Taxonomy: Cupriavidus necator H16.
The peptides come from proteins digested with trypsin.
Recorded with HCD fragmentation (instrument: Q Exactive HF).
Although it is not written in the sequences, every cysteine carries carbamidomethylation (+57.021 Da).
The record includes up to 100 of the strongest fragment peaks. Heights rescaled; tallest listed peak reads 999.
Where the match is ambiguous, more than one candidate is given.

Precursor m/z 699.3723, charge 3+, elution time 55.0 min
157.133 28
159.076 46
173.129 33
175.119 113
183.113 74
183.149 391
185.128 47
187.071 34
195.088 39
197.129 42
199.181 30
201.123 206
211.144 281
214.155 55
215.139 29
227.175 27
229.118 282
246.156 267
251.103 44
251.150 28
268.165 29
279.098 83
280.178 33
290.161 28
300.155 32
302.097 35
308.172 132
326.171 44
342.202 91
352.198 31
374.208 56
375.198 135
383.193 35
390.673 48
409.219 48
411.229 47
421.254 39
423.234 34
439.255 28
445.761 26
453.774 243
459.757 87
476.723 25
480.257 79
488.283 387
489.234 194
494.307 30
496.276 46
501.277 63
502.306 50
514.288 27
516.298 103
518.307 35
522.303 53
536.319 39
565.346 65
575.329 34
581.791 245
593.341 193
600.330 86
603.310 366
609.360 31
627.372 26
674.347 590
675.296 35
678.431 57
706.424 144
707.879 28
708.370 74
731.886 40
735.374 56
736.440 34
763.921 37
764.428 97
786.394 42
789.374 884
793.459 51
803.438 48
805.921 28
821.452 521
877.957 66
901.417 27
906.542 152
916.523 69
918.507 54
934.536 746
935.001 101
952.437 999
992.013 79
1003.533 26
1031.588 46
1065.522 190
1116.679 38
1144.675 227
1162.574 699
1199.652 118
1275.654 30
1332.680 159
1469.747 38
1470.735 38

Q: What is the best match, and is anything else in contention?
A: LDIATLHGIPLYDADLEAR (0.99)

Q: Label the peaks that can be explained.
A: IA-CO internal 157.133, DA-CO internal 159.076, y1 175.119, IP-CO internal 183.149, IA internal 185.128, DA internal 187.071, HG internal 195.088, TL-H2O internal 197.129, a2 201.123, IP internal 211.144, TL internal 215.139, b2 229.118, y2 246.156, YD-CO internal 251.103, LH internal 251.150, GIP internal 268.165, YD internal 279.098, DIA internal 300.155, DAD internal 302.097, LHG internal 308.172, b3 342.202, TLH internal 352.198, PLY internal 374.208, y3 375.198, TLHG internal 409.219, b8^2+ 411.229, LHGI internal 421.254, ATLH internal 423.234, y8^2+ 476.723, y4 488.283, PLYD internal 489.234, b5-H2O 496.276, b5 514.288, b10^2+ 516.298, y10^2+ 581.791, y5 603.310, b6-H2O 609.360, b6 627.372, y6 674.347, PLYDAD internal 675.296, y13^2+ 735.374, a7 736.440, b7 764.428, y7 789.374, a8 793.459, b8-H2O 803.438, b8 821.452, y16^2+ 877.957, a9 906.542, b9-H2O 916.523, b9 934.536, y8 952.437, y18^2+ 992.013, b10 1031.588, y9 1065.522, a11 1116.679, b11 1144.675, y10 1162.574, y11 1275.654, y12 1332.680, y13 1469.747

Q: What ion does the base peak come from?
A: Peak m/z 952.437 -> y8: the last 8 residues (YDADLEAR), charge 1+.